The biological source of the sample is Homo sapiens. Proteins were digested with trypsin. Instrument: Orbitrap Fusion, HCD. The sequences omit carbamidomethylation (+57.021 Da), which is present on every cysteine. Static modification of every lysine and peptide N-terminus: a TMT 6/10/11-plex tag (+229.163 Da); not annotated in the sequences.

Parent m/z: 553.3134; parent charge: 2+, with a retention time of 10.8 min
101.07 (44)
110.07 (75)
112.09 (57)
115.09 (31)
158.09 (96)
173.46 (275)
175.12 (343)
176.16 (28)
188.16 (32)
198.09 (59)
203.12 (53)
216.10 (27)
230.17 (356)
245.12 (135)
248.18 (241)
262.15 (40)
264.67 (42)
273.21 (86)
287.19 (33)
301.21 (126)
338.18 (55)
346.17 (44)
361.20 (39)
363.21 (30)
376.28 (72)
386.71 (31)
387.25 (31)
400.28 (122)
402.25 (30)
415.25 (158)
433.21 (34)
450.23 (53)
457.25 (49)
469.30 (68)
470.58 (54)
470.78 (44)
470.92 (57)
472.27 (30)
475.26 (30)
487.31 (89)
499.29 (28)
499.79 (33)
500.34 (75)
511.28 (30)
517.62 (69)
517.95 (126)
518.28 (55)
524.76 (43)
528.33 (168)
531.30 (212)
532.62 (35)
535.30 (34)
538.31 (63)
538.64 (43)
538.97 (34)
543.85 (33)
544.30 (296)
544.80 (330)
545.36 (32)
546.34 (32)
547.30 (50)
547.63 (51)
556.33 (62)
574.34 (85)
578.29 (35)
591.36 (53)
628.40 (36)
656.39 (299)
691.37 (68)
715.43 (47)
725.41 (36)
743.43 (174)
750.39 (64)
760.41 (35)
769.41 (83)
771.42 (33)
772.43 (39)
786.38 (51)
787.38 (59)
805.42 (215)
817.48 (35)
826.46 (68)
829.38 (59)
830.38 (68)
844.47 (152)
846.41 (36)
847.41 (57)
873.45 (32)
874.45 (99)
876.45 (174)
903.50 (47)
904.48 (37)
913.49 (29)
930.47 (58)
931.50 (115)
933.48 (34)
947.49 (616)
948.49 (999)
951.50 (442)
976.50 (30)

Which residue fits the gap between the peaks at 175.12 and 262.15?
Observed difference: 87.03. Matching residue: serine (S). Residue mass: 87.03.

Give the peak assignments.
- 101.07: Q immonium
- 112.09: R-NH3 immonium
- 158.09: y1-NH3
- 175.12: y1
- 230.17: whole tag
- 245.12: y2-NH3
- 262.15: y2
- 273.21: a1
- 301.21: b1
- 346.17: y3-NH3
- 387.25: a2
- 415.25: b2
- 433.21: y4-NH3
- 450.23: y4
- 500.34: a3
- 528.33: b3
- 544.30: prec-H2O²⁺
- 544.80: prec-NH3²⁺
- 578.29: y5
- 628.40: a4
- 656.39: b4
- 691.37: y6
- 715.43: a5
- 725.41: b5-H2O
- 743.43: b5
- 805.42: y7
- 826.46: b6-H2O
- 844.47: b6
- 903.50: a7
- 913.49: b7-H2O
- 931.50: b7

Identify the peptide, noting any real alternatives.
ANLQSTSR (high, 99%)